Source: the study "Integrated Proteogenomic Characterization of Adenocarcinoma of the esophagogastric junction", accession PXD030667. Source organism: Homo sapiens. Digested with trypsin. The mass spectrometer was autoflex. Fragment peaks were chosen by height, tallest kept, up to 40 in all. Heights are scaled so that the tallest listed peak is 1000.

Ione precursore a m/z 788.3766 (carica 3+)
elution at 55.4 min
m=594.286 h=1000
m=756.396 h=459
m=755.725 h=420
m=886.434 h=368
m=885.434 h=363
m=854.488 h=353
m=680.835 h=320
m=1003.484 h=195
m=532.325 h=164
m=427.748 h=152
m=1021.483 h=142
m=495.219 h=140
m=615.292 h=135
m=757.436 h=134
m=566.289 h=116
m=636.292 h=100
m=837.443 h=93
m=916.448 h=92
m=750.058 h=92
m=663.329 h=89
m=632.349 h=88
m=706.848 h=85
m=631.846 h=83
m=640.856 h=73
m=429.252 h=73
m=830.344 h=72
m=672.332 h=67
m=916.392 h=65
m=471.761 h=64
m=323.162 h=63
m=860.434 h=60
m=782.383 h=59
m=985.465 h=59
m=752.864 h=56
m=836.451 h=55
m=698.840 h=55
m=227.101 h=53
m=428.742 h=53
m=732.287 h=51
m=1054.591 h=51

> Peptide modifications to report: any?
Yes, list phosphorylation on S14.

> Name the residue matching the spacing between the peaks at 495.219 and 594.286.
They sit 99.067 apart, and that matches valine (V) (residue mass 99.068).

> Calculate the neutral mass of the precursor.
Take the m/z, subtract 1.00728, multiply what remains by 3, and you get 2362.108 Da.

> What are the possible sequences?
HEDLVPPAGSPELS[Phospho]PPQPLFR
Probability correct: 99%

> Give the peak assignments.
internal PE = 227.101 | y7 2+ = 427.748 | b4 = 495.219 | y4 = 532.325 | a5 = 566.289 | b5 = 594.286 | b12 2+ = 615.292 | y11-H3PO4 2+ = 631.846 | y11-H3PO4 2+ iso1 = 632.349 | y11 2+ = 680.835 | y13 2+ = 752.864 | precursor-H3PO4 3+ = 755.725 | y6 = 757.436 | precursor-H2O 3+ = 782.383 | y16-H3PO4 2+ = 836.451 | y7 = 854.488 | y16 2+ = 885.434 | b9 = 916.448 | b10-H2O = 985.465 | b10 = 1003.484 | y8 = 1021.483

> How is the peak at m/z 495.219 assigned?
The identity of the m/z 495.219 peak is b4: the first 4 residues (HEDL), charge 1+.